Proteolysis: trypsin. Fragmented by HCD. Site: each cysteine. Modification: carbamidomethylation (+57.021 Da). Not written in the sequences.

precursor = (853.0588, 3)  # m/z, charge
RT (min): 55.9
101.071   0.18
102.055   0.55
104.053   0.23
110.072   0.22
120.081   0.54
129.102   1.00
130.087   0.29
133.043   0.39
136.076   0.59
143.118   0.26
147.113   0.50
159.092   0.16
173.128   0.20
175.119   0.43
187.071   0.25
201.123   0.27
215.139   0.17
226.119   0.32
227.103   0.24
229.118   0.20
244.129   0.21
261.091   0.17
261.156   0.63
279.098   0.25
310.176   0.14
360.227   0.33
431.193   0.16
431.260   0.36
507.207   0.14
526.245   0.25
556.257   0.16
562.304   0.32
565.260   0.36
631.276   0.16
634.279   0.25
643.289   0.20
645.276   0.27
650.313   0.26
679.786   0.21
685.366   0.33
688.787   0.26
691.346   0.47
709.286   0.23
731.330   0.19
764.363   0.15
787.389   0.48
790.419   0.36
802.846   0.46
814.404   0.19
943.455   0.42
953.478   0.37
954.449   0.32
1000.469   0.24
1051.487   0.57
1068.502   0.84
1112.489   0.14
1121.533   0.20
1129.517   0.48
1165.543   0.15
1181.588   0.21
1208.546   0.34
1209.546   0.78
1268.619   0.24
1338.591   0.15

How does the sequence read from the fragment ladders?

Given a precursor m/z of 853.0588 and a charge of 3+, the neutral mass equals 2556.155 Da.

y series (read from the C-terminus; start 19.018, water plus a proton):
y1 147.113: +128.095 = K
y2 261.156: +114.043 = N
y3 360.227: +99.071 = V
y4 431.260: +71.033 = A
y5 562.304: +131.044 = M
y6 691.346: +129.042 = E
y7 790.419: +99.073 = V
y8 953.478: +163.059 = Y
y9 1068.502: +115.024 = D
y10 1181.588: +113.086 = L/I
y11 1268.619: +87.031 = S
Step from the final y ion to the whole peptide (MH+): 1288.54 = a stretch of undetermined residues

Starting from a proton (1.007), the b series reads from the N-terminus:
b ion 685.366: +684.359 = a stretch of undetermined residues
b ion 814.404: +129.038 = E
b ion 943.455: +129.051 = E
b ion 1000.469: +57.014 = G
b ion 1129.517: +129.048 = E

Between the cleavages of b 1129.517 and y 1268.619, by the precursor mass: 160.03 = C(+57.02)

Sequence with mass gaps: [684.359 Da]EEGECSLDYVEMAVNK. L is written for L/I.

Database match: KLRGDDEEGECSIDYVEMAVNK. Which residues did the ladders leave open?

- KLRGDD: calculated 684.355, observed 684.359
Its calculated mass is 2556.147 Da, and the precursor gives 2556.155.

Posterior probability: 0.99
Peak annotations: 102.055: imm. E, 104.053: imm. M, 129.102: y1-H2O+, 130.087: y1-NH3+, 133.043: imm. C(cam), 136.076: imm. Y, 147.113: y1+, 173.128: internal SI-CO, 187.071: internal EG, 201.123: internal SI, 229.118: internal ID, 244.129: y2-NH3+, 261.091: internal EM, 261.156: y2+, 279.098: internal DY, 360.227: y3+, 431.193: internal VEMA, 431.260: y4+, 507.207: internal DYVE, 526.245: y9-NH3++, 556.257: b10-H2O++, 562.304: y5+, 565.260: b10++, 645.276: b11++, 679.786: b12-H2O++, 685.366: b6+, 688.787: b12++, 691.346: y6+, 790.419: y7+, 802.846: b14++, 814.404: b7+, 943.455: b8+, 953.478: y8+, 1000.469: b9+, 1051.487: y9-NH3+, 1068.502: y9+, 1112.489: b10-NH3+, 1129.517: b10+, 1181.588: y10+, 1268.619: y11+